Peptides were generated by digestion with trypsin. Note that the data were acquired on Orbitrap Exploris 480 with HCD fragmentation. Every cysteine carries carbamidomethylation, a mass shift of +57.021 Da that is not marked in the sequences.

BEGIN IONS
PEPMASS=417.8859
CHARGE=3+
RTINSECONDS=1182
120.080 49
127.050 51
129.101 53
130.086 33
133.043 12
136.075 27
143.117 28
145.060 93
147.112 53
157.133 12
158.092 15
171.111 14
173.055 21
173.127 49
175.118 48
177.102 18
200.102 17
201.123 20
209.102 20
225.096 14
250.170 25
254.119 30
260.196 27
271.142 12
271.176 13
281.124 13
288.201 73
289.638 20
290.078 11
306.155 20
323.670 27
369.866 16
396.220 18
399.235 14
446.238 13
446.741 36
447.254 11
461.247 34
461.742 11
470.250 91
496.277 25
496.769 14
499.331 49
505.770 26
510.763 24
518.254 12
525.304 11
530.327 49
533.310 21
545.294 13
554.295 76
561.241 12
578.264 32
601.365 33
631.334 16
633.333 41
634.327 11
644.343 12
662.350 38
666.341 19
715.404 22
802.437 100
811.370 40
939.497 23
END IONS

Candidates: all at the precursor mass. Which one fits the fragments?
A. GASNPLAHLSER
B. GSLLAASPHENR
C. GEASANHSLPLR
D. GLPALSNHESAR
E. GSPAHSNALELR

The answer is E.

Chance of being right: 0.99
What each peak is: y1 (175.118), y2 (288.201), y4 (530.327), y5 (601.365), y6 (715.404), y7 (802.437), y8 (939.497), y8++ (470.250), y9++ (505.770), y10++ (554.295), y10+++ (369.866), b2 (145.060), y1-NH3 (158.092), y2-NH3 (271.176), y3-H2O (399.235), y8-H2O++ (461.247), y8-NH3++ (461.742), y9-H2O++ (496.769), y10-H2O++ (545.294), b2-H2O (127.050), AH internal (209.102), HS internal (225.096), PAH internal (306.155), PAHSNA internal (578.264)